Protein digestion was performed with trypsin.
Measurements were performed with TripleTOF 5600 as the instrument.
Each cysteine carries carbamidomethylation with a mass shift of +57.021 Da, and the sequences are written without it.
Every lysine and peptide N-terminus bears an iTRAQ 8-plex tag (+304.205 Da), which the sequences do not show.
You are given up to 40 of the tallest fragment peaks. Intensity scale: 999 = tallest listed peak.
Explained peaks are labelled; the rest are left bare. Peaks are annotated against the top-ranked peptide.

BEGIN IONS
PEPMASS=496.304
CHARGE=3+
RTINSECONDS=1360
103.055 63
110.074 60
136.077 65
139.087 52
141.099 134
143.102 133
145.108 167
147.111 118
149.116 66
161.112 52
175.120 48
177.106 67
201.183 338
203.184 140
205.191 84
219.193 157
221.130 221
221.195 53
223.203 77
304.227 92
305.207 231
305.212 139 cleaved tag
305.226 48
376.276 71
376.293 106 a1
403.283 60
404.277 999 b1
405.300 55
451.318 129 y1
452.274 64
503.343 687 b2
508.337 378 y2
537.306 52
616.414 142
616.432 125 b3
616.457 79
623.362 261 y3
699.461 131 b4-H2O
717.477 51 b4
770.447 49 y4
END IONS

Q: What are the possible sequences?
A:
  VVLTFDGK (99%)

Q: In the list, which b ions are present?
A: b1, b2, b3 and b4.

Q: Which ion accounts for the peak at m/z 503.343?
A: You are looking at b2 at m/z 503.343, which corresponds to the first 2 residues (VV), charge 1+.

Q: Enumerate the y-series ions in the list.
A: y1, y2, y3 and y4.

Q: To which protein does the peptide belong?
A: Cyanate hydratase (CYN, A0A445C6Z5), residues 137 to 144.